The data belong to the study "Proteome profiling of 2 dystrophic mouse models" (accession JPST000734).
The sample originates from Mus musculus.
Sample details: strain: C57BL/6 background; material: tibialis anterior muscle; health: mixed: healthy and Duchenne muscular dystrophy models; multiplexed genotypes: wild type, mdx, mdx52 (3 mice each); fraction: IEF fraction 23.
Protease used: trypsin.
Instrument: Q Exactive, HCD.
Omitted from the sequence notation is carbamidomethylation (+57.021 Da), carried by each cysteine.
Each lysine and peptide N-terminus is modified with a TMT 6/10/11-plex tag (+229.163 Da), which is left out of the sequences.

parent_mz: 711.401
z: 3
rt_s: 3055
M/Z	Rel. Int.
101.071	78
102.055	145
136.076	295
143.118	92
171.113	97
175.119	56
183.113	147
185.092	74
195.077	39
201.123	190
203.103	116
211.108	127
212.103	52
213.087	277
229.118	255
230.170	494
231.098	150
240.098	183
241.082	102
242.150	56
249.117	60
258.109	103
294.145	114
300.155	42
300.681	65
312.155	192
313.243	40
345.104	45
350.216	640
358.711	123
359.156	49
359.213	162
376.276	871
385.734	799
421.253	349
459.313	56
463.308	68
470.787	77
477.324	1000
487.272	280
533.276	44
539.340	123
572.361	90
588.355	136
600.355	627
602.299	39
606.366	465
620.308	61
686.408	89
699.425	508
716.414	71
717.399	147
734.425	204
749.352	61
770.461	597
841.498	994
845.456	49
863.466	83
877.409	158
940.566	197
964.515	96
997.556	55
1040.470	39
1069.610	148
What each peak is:
376.276 y1 +K
477.324 y2 +T
606.366 y3 +E
734.425 y4 +Q
863.466 y5 +E
964.515 y6 +T
359.213 b1 +E
487.272 b2 +Q
600.355 b3 +I
699.425 b4 +V
770.461 b5 +A
841.498 b6 +A
940.566 b7 +V
1069.610 b8 +E
459.313 y2-H2O
588.355 y3-H2O
716.414 y4-H2O
358.711 y4-H2O^2
845.456 y5-H2O
572.361 a3
143.118 internal VA-CO
171.113 internal VA
183.113 internal VT-H2O
201.123 internal VT
203.103 internal TE-CO
211.108 internal VE-H2O
213.087 internal TE-H2O
229.118 internal VE
231.098 internal TE
240.098 internal EQ-H2O
242.150 internal QI
258.109 internal EQ
300.155 internal AVE
359.156 internal TEQ
101.071 immonium Q
102.055 immonium E
230.170 tag ion
Sequences that fit:
1) EQIVAAVEVTEQETK (99%)
Modified residues: only the fixed ones
Molecular formula: C87[13C]8H160N20[15N]2O32
Explained intensity: 71%
Cleavages seen: 14 of 14
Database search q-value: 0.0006